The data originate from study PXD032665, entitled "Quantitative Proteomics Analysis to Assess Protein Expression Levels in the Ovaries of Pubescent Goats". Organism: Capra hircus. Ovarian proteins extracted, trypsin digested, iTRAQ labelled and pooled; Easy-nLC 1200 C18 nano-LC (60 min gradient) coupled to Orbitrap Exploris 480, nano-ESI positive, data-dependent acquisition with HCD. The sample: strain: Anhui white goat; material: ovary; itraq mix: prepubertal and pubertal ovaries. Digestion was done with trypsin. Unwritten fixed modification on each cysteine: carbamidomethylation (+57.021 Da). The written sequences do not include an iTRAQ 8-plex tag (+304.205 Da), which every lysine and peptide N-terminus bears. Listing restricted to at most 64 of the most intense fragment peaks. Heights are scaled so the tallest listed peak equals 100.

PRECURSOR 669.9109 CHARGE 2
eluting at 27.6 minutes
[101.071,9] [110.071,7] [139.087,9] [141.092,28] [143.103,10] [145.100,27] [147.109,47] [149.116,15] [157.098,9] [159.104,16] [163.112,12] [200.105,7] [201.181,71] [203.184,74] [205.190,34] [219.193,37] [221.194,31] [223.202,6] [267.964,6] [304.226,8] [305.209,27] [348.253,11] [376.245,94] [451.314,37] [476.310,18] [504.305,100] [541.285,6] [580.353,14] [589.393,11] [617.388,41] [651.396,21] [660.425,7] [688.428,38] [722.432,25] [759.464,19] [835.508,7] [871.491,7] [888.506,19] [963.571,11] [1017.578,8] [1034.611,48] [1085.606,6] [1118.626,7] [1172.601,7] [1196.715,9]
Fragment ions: 451.314 [y1]; 580.353 [y2]; 651.396 [y3]; 722.432 [y4]; 835.508 [y5]; 963.571 [y6]; 376.245 [b1]; 504.305 [b2]; 617.388 [b3]; 688.428 [b4]; 759.464 [b5]; 888.506 [b6]; 871.491 [b6-17]; 348.253 [a1]; 476.310 [a2]; 589.393 [a3]; 101.071 [immonium Q]; 305.209 [whole tag]
Best hit: AQIAAEK (0.99)
Mods: only the fixed ones
Chemical formula: C45[13C]14H103N15[15N]2O17
Calculated monoisotopic mass: 1337.8128 Da
Explained intensity: 48%
Cleavages seen: 6 of 6
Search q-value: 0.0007
Measured neutral mass: 1337.807 Da
Order not fixed by the main ion series: none